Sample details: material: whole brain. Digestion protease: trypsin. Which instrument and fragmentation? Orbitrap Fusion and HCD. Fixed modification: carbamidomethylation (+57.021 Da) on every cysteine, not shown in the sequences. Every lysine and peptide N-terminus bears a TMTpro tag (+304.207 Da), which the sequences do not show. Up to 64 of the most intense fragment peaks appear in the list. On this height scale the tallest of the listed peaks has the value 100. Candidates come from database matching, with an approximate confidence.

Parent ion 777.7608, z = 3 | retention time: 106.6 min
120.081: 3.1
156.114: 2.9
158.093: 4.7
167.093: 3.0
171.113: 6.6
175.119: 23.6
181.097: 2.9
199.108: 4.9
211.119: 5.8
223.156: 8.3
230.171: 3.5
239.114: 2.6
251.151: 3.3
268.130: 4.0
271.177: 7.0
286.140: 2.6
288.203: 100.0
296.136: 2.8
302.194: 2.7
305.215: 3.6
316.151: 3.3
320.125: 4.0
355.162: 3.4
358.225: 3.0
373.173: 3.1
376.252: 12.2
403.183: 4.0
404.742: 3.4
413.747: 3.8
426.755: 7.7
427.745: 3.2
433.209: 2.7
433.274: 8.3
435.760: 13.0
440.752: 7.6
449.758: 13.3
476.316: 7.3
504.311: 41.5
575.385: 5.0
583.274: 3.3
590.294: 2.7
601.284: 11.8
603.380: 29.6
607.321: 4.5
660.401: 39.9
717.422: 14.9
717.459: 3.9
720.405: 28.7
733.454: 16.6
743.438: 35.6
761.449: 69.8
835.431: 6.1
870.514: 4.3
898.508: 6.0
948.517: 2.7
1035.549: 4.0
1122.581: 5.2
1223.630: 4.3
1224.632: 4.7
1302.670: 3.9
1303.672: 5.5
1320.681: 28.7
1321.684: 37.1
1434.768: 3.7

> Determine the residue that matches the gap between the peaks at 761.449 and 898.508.
Here the gap is 137.059, a match for histidine (H) with its residue mass of 137.059.

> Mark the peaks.
y1	175.119
y2	288.203
y5	607.321
y6	720.405
y7	835.431
y8	948.517
y9	1035.549
y10	1122.581
y11	1223.630
y12	1320.681
b1	376.252
b2	433.274
b3	504.311
b4	603.380
b5	660.401
b6	761.449
b7	898.508
b7^2	449.758
y1-NH3	158.093
y2-NH3	271.177
y5-NH3	590.294
y12-H2O	1302.670
b6-H2O	743.438
b7-H2O^2	440.752
a3	476.316
a4	575.385
a6	733.454
a7	870.514
int. AV	171.113
int. PT-H2O	181.097
int. PT	199.108
int. TH-CO	211.119
int. HL-CO	223.156
int. TH	239.114
int. HL	251.151
int. PTS-H2O	268.130
int. PTS	286.140
int. GTH	296.136
int. SLD	316.151
int. FGD	320.125
int. PTSS	373.173
int. SSLD	403.183
int. DIFG	433.209
int. PTSSLD	601.284
imm. F	120.081
cleaved tag	305.215
y11 M+1	1224.632
y12-H2O M+1	1303.672
y12 M+1	1321.684

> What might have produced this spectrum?
AGAVGTHLPTSSLDIFGDLR (prob. 99%)

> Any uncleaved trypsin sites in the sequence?
No.

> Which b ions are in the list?
b1, b2, b3, b4, b5, b6 and b7.